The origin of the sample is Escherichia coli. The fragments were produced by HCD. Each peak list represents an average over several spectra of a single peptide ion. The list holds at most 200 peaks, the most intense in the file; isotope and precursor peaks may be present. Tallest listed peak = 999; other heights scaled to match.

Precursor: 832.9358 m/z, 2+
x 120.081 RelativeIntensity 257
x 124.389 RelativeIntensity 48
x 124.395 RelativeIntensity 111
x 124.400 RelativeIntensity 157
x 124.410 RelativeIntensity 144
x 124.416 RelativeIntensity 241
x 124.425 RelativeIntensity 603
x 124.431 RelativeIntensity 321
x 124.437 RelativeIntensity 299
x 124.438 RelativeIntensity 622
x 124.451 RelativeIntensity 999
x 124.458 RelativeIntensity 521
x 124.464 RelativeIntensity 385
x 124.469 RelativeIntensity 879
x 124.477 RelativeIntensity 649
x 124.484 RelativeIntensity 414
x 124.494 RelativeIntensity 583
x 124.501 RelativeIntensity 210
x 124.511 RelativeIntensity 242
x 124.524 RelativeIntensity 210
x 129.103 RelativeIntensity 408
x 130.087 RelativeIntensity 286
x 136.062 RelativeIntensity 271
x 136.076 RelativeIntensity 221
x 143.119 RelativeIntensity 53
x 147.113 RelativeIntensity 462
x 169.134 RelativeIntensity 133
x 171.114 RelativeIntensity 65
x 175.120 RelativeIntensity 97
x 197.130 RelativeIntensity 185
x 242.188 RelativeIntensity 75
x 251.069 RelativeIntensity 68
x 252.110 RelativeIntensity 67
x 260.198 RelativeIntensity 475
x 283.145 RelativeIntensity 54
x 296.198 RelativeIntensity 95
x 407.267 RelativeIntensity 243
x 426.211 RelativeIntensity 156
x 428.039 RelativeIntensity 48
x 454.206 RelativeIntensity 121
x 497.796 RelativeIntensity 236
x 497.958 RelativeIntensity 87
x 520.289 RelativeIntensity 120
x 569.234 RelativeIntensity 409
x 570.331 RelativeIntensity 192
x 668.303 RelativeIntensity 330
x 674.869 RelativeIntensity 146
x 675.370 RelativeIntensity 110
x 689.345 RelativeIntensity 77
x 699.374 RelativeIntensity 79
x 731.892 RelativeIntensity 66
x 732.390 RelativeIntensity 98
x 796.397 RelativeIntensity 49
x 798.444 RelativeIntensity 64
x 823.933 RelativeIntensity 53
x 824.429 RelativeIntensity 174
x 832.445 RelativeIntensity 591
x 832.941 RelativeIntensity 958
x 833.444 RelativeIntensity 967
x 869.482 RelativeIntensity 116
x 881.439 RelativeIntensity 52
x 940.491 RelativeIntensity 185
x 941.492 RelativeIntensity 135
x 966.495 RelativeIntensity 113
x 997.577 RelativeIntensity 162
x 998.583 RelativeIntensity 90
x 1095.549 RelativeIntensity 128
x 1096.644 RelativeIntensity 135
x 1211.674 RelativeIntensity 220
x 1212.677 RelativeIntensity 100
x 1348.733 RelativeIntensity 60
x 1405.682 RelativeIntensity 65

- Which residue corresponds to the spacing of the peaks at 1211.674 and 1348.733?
  The spacing of 137.059 matches histidine (H), whose residue mass is 137.059.

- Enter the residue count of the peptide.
  Its length is 14 residues.

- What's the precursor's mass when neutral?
  Computed: 1663.857 Da. Method: (m/z − 1.00728) × 2.

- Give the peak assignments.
  immonium F	120.081
y1-H2O	129.103
y1-NH3	130.087
immonium Y	136.076
y1	147.113
y2-H2O	242.188
y2	260.198
y3	407.267
a4	426.211
b4	454.206
b5	569.234
y4	570.331
b6	668.303
y11++	674.869
y11++ M+1	675.370
y5	699.374
y12++	731.892
y12++ M+1	732.390
b7	796.397
y6	798.444
precursor-H2O++	823.933
precursor-NH3++	824.429
precursor++	832.941
precursor++ M+1	833.444
y7	869.482
y8	997.577
y8 M+1	998.583
b10	1095.549
y9	1096.644
y10	1211.674
y10 M+1	1212.677
y11	1348.733
b12	1405.682

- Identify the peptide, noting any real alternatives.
  * TTNHDVKAVEYFLK | confident

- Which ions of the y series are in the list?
  y1, y2, y3, y4, y5, y6, y7, y8, y9, y10, y11 and y12.

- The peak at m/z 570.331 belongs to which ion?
  At m/z 570.331 the ion is y4, which denotes the last 4 residues (YFLK), charge 1+.